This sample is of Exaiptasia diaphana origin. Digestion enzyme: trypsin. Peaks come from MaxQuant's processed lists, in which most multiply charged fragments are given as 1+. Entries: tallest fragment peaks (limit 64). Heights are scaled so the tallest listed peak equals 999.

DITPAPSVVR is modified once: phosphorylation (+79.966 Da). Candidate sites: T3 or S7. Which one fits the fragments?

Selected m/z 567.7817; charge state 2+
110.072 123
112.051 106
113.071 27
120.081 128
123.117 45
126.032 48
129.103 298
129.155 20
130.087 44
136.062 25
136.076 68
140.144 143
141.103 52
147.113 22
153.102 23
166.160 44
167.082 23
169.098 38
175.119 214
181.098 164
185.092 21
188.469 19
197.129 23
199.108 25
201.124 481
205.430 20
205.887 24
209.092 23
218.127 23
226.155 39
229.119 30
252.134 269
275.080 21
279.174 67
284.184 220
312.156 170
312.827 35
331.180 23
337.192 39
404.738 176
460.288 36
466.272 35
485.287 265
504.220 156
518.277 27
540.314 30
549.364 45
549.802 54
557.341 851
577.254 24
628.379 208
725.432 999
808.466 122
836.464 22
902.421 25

Evidence: y5 at 557.341, y6 at 628.379 and y7 at 725.432. Fits T3. Does not fit S7. The site is T3, and the peptide is written DIT[+79.9663]PAPSVVR.

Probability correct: 99%
Peak labels: [(175.119, "y1"), (460.288, "y4"), (557.341, "y5"), (279.174, "y5(2+)"), (628.379, "y6"), (725.432, "y7"), (229.119, "b2"), (540.314, "y5-17"), (808.466, "y8-98"), (404.738, "y8-98(2+)"), (312.156, "b3-98"), (201.124, "a2"), (141.103, "internal-PA-28"), (167.082, "internal-PS-18"), (169.098, "internal-PA"), (185.092, "internal-PS")]